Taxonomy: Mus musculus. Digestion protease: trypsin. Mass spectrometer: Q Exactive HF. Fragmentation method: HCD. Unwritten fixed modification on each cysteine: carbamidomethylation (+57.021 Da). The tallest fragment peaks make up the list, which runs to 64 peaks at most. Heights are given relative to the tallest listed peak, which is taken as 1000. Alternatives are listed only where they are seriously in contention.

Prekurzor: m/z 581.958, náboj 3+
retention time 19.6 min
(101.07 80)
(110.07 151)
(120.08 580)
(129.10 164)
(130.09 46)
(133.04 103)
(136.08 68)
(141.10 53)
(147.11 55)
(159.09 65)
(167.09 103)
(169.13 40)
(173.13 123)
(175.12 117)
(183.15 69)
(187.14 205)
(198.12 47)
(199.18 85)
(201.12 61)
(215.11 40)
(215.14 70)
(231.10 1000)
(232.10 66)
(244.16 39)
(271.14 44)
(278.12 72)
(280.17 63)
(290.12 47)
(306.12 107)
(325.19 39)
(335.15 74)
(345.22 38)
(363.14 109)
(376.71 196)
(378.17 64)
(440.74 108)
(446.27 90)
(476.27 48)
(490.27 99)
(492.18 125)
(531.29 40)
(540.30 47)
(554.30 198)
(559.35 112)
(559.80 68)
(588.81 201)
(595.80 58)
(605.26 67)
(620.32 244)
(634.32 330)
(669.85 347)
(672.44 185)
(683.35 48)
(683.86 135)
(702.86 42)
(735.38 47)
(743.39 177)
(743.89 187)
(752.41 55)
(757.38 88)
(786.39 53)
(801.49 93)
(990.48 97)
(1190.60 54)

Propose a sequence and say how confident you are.
RGGRPLDQVQCVFPD
How sure: 99%

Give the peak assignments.
101.07 is imm(Q); 120.08 is imm(F); 133.04 is imm(C(cam)); 231.10 is y2; 376.71 is b7 2+; 378.17 is y3; 440.74 is b8 2+; 490.27 is b9 2+; 554.30 is b10 2+; 634.32 is b11 2+; 683.86 is b12 2+; 735.38 is b7-NH3; 752.41 is b7; 757.38 is b13 2+

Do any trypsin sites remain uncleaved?
1 skipped, after R1.